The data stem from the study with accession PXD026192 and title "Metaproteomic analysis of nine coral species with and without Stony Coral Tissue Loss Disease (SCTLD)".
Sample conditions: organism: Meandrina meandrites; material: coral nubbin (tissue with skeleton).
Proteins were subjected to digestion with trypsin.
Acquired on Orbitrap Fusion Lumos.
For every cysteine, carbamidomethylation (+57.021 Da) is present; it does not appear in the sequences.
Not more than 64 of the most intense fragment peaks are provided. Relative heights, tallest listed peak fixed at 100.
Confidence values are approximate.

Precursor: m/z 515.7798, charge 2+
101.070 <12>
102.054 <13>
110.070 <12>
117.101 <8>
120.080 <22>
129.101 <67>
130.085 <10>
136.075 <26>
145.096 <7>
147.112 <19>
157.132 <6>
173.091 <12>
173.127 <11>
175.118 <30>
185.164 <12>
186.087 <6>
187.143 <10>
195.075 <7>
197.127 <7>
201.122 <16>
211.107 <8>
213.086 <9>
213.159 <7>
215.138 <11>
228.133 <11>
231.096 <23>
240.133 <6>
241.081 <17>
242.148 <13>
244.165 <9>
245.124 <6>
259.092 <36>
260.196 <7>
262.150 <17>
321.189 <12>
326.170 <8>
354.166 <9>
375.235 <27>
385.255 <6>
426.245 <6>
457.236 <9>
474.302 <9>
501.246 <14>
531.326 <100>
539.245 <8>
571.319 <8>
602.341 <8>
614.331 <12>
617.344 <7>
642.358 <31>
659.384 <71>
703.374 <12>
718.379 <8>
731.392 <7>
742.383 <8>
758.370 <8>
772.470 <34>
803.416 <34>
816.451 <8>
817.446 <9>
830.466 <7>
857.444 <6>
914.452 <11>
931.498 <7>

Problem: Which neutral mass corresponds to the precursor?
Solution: 1029.545 Da, the result of (m/z minus 1.00728) times 2.

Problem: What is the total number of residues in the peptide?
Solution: 9 residues in total.

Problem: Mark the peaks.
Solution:
531.326  y5
659.384  y6
259.092  b2
772.470  y7
642.358  y6-NH3
175.118  y1
375.235  y3
231.096  a2
241.081  b2-H2O
262.150  y2
201.122  internal-IS
102.054  a1
242.148  internal-IQ
101.070  Imm-Q
185.164  internal-VI-CO
321.189  y6-H2O 2+
173.127  internal-IS-CO
474.302  y4
354.166  b3-H2O
539.245  b5-H2O
213.159  internal-VI
186.087  internal-QG
245.124  y2-NH3

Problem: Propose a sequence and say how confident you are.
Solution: {"EEIQGVISR": "very strong, 99%"}

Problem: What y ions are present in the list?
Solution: y1, y2, y3, y4, y5, y6 and y7.

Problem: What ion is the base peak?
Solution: Peak at m/z 531.326, assigned y5: the last 5 residues (GVISR), charge 1+.